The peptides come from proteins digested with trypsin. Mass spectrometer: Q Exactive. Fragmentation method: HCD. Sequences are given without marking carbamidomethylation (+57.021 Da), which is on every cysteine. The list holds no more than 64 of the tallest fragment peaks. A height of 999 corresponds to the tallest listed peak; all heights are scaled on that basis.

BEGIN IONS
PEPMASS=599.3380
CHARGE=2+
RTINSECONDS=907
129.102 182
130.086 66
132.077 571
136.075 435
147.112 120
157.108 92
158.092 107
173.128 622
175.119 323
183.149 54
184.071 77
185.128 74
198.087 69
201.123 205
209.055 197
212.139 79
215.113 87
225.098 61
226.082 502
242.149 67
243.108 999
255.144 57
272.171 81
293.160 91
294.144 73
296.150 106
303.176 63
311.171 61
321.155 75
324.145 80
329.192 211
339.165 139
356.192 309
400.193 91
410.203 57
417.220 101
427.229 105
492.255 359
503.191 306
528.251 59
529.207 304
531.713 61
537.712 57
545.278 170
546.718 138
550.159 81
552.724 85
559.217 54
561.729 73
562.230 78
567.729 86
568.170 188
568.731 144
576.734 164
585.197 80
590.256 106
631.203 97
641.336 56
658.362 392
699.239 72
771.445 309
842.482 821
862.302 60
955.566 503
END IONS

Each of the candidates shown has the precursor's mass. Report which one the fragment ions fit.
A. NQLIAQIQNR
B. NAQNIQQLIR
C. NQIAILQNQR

The answer is C. b and y ions with a match: 7 for A, 1 for B and 11 for C.

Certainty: 99%
Fragment assignments: 243.11 = b(2)+ | 842.48 = y(7)+ | 955.57 = y(8)+ | 226.08 = b(2)-NH3+ | 658.36 = y(5)+ | 175.12 = y(1)+ | 771.45 = y(6)+ | 356.19 = b(3)+ | 545.28 = y(4)+ | 339.17 = b(3)-NH3+ | 158.09 = y(1)-NH3+ | 427.23 = b(4)+ | 417.22 = y(3)+ | 157.11 = y(1)-H2O+ | 400.19 = y(3)-NH3+ | 215.11 = a(2)+ | 185.13 = IA internal | 242.15 = QI internal | 303.18 = y(2)+ | 225.10 = b(2)-H2O+ | 528.25 = y(4)-NH3+ | 410.20 = b(4)-NH3+ | 641.34 = y(5)-NH3+